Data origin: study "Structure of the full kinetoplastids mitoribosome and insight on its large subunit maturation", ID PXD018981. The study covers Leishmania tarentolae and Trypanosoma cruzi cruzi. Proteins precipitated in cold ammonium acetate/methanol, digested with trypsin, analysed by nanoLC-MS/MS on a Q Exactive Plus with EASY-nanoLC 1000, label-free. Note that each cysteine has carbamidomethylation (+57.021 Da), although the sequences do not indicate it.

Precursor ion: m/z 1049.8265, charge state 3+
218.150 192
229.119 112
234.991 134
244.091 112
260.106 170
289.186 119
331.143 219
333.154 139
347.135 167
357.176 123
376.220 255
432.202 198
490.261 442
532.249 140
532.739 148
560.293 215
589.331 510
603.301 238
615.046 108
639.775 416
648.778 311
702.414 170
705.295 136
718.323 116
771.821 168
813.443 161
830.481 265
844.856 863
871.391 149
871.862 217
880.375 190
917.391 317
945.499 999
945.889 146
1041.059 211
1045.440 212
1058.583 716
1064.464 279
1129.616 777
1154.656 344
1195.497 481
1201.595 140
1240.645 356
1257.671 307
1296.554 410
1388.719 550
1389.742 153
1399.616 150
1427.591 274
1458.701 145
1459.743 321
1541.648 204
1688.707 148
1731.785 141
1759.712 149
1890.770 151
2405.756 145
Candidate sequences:
#1 SGMRPVCEFMTMNFAMQAIDQIVNSAAK: confident, 99%
Modifications: only the fixed ones; Chemical formula: C133H215N37O41S5; Theoretical neutral mass: 3146.4480 Da; Share of listed intensity explained: 82%; Measured neutral mass: 3146.458 Da; Order not shown by the fragments: S1-R4, P5-E8, A27-K28
Assignments:
| m/z | ion |
|---|---|
| 945.499 | y_9+ |
| 844.856 | b_14++ |
| 1129.616 | y_11+ |
| 1058.583 | y_10+ |
| 1388.719 | y_13+ |
| 589.331 | y_6+ |
| 1195.497 | b_10+ |
| 490.261 | y_5+ |
| 639.775 | b_11-H2O++ |
| 1296.554 | b_11+ |
| 1240.645 | y_12-NH3+ |
| 1459.743 | y_14+ |
| 917.391 | b_8+ |
| 648.778 | b_11++ |
| 1257.671 | y_12+ |
| 1064.464 | b_9+ |
| 1427.591 | b_12+ |
| 830.481 | y_8+ |
| 376.220 | y_4+ |
| 331.143 | internal AMQ |
| 871.862 | b_15-NH3++ |
| 1045.440 | b_18++ |
| 1541.648 | b_13+ |
| 432.202 | b_4+ |
| 218.150 | y_2+ |
| 880.375 | b_15++ |
| 260.106 | internal VC |
| 702.414 | y_7+ |
| 347.135 | internal TMN |
| 813.443 | y_8-NH3+ |
| 1389.742 | y_13+ M+1 |
| 1890.770 | b_16+ |
| 1688.707 | b_14+ |
| 532.739 | b_9++ |
| 945.889 | b_16++ |
| 333.154 | internal NFA |
| 705.295 | b_12-H2O++ |
| 357.176 | internal IDQ |
| 289.186 | y_3+ |
| 244.091 | internal DQ |
| 229.119 | internal ID |